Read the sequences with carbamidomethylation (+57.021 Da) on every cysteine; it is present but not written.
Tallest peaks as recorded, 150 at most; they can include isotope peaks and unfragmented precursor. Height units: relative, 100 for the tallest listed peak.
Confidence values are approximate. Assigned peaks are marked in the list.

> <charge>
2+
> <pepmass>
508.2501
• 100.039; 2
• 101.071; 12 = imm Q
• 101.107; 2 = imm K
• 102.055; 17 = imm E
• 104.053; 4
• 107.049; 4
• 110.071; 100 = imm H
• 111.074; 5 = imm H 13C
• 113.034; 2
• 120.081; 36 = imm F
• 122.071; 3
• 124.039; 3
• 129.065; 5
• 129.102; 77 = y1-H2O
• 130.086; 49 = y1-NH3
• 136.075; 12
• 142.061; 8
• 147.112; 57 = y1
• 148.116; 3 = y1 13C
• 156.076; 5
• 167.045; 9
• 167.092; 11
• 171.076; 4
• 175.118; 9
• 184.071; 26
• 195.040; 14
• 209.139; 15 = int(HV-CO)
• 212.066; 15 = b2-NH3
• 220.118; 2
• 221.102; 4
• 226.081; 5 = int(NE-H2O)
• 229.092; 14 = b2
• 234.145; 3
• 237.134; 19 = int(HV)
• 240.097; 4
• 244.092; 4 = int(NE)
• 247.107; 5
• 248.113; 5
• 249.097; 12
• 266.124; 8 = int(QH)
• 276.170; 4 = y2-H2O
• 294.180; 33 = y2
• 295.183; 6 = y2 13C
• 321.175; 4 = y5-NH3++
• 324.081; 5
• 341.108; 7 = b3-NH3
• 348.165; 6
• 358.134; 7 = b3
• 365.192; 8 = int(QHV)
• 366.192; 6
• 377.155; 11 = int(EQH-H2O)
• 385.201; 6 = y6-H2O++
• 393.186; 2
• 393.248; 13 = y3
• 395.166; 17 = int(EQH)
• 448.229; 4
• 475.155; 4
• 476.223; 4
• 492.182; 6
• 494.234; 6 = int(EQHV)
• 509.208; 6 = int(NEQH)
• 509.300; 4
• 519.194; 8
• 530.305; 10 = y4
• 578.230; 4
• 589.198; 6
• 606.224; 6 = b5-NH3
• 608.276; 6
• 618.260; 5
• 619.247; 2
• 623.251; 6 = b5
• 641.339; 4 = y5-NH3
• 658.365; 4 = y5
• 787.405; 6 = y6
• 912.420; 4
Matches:
#1 NNEQHVFK (confidence 0.99)
Molecular formula: C44H66N14O14
Theoretical neutral mass: 1014.4883 Da
Precursor error: -2.6 ppm
Explained intensity: 72%
Order taken from the database: none

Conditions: Organism(s): Rattus norvegicus. Sample conditions: method: nanoLC-MS/MS, data-dependent acquisition, label-free. Digestion was done with trypsin.